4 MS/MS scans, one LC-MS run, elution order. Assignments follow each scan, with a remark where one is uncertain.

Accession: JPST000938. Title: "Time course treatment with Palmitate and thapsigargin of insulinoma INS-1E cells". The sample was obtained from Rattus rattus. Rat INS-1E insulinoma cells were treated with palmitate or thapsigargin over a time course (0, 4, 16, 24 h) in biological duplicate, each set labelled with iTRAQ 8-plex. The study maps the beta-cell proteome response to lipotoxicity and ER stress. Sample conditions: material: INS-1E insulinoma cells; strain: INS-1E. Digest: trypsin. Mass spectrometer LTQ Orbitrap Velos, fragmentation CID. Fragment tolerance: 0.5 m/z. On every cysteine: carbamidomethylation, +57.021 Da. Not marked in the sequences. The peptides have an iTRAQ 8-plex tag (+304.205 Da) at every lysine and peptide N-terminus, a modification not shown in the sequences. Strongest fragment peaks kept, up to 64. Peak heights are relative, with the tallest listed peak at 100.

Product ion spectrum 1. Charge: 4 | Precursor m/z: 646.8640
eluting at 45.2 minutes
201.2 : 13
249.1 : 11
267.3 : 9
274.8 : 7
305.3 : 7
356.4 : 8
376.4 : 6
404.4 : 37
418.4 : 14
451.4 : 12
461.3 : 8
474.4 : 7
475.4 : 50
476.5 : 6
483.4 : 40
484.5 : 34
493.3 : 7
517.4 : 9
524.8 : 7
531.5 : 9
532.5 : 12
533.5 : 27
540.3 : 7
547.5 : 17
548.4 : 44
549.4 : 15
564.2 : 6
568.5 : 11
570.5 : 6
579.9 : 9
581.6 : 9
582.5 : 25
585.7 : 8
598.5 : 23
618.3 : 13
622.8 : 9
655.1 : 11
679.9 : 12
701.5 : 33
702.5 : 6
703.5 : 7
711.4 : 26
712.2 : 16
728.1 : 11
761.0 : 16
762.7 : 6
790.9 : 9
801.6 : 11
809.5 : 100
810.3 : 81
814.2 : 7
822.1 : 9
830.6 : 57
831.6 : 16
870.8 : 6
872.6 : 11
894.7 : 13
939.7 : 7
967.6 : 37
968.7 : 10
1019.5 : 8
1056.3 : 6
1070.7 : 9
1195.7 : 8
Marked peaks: none made
Plausible peptides: unknown

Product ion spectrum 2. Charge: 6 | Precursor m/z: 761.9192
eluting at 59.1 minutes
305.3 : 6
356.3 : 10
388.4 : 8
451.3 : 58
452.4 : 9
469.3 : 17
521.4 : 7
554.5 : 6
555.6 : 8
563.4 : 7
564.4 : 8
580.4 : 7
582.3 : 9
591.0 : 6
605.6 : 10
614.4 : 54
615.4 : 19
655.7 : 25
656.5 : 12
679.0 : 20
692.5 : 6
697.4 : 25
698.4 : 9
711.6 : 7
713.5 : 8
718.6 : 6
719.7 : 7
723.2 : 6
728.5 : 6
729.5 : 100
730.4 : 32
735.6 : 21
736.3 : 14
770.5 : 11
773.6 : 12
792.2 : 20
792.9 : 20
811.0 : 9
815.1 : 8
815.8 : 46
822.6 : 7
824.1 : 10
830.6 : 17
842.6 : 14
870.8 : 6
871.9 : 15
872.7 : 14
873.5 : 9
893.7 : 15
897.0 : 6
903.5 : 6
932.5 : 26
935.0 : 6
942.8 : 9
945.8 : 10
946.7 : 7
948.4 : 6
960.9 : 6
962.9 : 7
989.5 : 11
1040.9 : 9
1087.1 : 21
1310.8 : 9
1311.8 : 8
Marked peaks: 451.3 is y1; 614.4 is y2; 729.5 is y3; 842.6 is y4; 1310.8 is y8; 945.8 is y10²⁺; 723.2 is b11²⁺; 736.3 is b15³⁺; 711.6 is y3-H2O; 822.6 is b5-H2O; 830.6 is y15³⁺ or b18³⁺; 452.4 is y1 isotope; 615.4 is y2 isotope; 730.4 is y3 isotope; 1311.8 is y8 isotope
Plausible peptides:
1. N[Deamidated]IIHGSDSVESAEKEIGLWFKPEELIDYK isolated at M+2	0.50
2. NIIHGSDSVESAEKEIGLWFKPEELIDYK isolated at M+3	0.35

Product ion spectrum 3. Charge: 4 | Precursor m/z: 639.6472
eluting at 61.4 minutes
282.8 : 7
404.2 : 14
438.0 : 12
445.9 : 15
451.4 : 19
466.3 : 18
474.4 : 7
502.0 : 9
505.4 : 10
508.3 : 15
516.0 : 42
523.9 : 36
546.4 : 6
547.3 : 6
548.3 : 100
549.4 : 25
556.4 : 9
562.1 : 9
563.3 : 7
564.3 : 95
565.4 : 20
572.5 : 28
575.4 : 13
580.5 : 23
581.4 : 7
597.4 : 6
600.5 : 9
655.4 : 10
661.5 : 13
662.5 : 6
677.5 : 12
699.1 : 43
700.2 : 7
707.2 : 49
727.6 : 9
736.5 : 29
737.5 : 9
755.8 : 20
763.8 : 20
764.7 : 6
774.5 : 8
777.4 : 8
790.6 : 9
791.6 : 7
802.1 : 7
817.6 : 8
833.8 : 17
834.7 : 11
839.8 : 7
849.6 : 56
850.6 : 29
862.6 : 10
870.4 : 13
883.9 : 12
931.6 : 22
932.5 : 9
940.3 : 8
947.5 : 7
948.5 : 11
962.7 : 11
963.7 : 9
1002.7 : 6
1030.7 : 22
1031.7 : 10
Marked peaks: 451.4 is y1; 564.3 is y2; 282.8 is y2²⁺; 677.5 is y3; 790.6 is y4; 707.2 is y10²⁺; 763.8 is y11²⁺; 870.4 is y14²⁺; 404.2 is b1; 505.4 is b2; 817.6 is b5; 931.6 is b7; 1030.7 is b8; 516.0 is b8²⁺; 572.5 is b9²⁺; 883.9 is b15²⁺; 940.3 is b16²⁺; 546.4 is y2-H2O; 547.3 is y2-NH3; 600.5 is b3-H2O; 661.5 is a4; 1002.7 is a8; 565.4 is y2 isotope; 932.5 is b7 isotope; 1031.7 is b8 isotope
Plausible peptides:
1. VTIAQGGVLPNIQAVLLP[Oxidation]K	0.85
Share of listed intensity explained: 42% | Bond coverage: 10 of 18

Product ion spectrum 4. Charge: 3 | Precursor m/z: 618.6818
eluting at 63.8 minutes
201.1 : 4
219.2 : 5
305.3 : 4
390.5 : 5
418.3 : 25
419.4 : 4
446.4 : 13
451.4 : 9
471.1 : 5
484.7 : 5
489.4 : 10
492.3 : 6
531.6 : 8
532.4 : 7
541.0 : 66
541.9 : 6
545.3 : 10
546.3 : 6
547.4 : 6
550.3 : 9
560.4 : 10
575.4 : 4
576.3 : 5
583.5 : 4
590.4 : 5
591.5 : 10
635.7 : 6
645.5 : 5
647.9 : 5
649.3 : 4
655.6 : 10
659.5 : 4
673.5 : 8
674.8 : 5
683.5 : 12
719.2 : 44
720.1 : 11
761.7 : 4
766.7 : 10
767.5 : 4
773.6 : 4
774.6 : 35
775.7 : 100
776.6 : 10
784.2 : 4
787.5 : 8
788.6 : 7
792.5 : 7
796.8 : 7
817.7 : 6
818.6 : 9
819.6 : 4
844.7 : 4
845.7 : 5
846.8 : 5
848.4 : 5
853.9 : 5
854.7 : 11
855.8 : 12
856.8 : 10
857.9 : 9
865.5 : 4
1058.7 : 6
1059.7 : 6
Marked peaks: 446.4 is y4; 545.3 is y5; 673.5 is y6; 787.5 is y7; 1058.7 is y10; 647.9 is y12²⁺; 683.5 is y13²⁺; 719.2 is y14²⁺; 418.3 is b1; 489.4 is b2; 560.4 is b3; 659.5 is b4; 591.5 is b9²⁺; 655.6 is b10²⁺; 761.7 is b12²⁺; 419.4 is b1 isotope
Plausible peptides:
1. LAAVDATVNQVLASR, carrying a sodium ion in place of a proton (+21.982 Da) at an undetermined site	0.90